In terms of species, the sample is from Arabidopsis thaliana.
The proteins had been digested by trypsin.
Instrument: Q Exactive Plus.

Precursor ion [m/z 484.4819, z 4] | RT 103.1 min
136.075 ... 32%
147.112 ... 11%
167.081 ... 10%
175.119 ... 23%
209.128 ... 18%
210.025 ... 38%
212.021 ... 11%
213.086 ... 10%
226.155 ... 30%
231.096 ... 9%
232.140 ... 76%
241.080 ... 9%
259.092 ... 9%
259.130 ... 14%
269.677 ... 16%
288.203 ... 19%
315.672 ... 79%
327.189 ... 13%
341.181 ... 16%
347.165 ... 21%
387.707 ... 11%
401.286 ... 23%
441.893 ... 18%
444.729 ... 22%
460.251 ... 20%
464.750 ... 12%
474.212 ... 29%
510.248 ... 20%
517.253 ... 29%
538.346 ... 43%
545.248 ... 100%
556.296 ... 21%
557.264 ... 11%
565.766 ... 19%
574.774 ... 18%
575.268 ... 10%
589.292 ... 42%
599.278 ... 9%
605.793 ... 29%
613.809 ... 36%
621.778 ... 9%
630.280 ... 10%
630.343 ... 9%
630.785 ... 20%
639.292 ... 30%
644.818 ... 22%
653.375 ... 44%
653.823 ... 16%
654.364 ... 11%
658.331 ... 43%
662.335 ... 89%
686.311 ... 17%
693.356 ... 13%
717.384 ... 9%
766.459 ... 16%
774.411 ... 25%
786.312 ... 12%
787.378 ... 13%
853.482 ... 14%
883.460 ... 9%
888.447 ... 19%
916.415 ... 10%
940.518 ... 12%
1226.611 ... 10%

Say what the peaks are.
{"y1": 175.119, "y2": 232.140, "y3": 347.165, "y4": 460.251, "y5": 589.292, "y6": 717.384, "y7": 774.411, "y7++": 387.707, "y8": 888.447, "y8++": 444.729, "y9++": 510.248, "y10++": 574.774, "y11++": 639.292, "b4": 474.212, "b5": 545.248, "b6": 658.331, "b7": 787.378, "b8": 916.415, "y10-H2O++": 565.766, "y11-H2O++": 630.280, "a5": 517.253, "int(EE-CO)": 231.096, "int(EE-H2O)": 241.080, "int(EE)": 259.092}

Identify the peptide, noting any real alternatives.
* AMRDAIEEMNGKELDGR (99%)